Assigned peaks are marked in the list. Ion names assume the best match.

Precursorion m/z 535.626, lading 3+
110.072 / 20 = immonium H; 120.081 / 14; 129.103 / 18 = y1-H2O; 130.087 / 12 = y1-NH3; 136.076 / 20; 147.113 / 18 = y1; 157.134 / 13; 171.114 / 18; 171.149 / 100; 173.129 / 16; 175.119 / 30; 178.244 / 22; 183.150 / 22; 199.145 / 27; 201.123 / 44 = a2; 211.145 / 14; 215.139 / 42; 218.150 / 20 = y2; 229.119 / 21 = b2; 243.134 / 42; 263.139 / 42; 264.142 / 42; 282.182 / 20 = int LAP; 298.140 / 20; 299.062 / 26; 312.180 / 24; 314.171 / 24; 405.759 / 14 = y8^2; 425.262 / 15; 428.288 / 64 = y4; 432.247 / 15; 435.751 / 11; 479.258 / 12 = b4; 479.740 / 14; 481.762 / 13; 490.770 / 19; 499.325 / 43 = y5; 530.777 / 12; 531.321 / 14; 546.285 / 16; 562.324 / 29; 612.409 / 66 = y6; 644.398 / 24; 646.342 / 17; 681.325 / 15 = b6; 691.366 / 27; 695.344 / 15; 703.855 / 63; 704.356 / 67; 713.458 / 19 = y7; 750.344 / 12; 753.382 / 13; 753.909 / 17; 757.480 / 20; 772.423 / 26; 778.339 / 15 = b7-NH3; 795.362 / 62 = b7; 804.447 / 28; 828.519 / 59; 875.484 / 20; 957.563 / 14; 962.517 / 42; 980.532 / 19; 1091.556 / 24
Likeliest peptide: DLLHSDNPTLAPLAK (0.99)
Formula: C71H117N19O23 | Monoisotopic mass: 1603.8570 Da | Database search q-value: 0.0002 | Residues the ladder does not order: D1-L2, L3-H4, S5-D6, P12-L13

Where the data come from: The sample was sourced from Moorella thermoacetica ATCC 39073. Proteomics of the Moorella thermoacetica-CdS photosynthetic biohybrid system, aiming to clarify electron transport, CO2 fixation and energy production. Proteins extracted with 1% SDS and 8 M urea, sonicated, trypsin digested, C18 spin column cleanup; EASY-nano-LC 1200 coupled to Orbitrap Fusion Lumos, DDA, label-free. Conditions of this sample: strain: ATCC 39073. Proteins were digested with trypsin. MS2 spectra: HCD, acquired on Orbitrap Fusion Lumos.